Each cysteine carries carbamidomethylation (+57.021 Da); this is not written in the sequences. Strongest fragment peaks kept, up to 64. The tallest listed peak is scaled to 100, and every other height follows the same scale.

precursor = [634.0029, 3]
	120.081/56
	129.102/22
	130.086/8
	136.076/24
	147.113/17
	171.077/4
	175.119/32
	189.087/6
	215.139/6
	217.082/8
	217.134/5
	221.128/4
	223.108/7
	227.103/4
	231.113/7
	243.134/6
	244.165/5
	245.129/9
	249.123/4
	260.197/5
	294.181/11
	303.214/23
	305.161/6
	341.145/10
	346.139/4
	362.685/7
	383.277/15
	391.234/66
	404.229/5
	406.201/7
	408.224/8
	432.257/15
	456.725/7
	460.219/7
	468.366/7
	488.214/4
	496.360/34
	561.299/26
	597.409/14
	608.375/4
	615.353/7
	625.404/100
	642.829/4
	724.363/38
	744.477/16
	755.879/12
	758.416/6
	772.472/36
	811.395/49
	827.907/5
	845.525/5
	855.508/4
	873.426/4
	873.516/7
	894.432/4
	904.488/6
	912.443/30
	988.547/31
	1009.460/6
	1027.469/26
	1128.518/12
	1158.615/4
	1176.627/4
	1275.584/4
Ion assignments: 175.119 = y1; 303.214 = y2; 432.257 = y3; 561.299 = y4; 724.363 = y5; 362.685 = y5^2; 811.395 = y6; 406.201 = y6^2; 912.443 = y7; 456.725 = y7^2; 1027.469 = y8; 1128.518 = y9; 1275.584 = y10; 383.277 = b3; 496.360 = b4; 625.404 = b5; 772.472 = b6; 873.516 = b7; 988.547 = b8; 1176.627 = b10; 894.432 = y7-H2O; 1009.460 = y8-H2O; 608.375 = b5-NH3; 855.508 = b7-H2O; 1158.615 = b10-H2O; 468.366 = a4; 597.409 = a5; 744.477 = a6; 845.525 = a7; 171.077 = int TS-H2O; 189.087 = int TS; 215.139 = int LE-CO; 217.082 = int TD; 221.128 = int FT-CO; 231.113 = int FT-H2O; 243.134 = int LE; 249.123 = int FT; 120.081 = imm(F); 136.076 = imm(Y)
Best match: RLLLEFTDTSYEEKR 99%
Elemental formula: C84H134N22O28
Theoretical neutral mass: 1898.9738 Da
Intensity explained: 74%
Cleavages seen: 12 of 14
Source protein: Glutathione S-transferase Mu 3 (GSTM3, P21266)
Residues: 22-36
Taxon: Homo sapiens
Order not fixed by the main ion series: R1-L3

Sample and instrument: The sample comes from Homo sapiens. Recorded for this sample: clinical group: histologically normal; time: fetal; material: liver; extract: basic reversed-phase peptide fractionation; method: basic reversed-phase fractionation, LTQ Orbitrap Elite; fraction: 32. Fragmentation | HCD.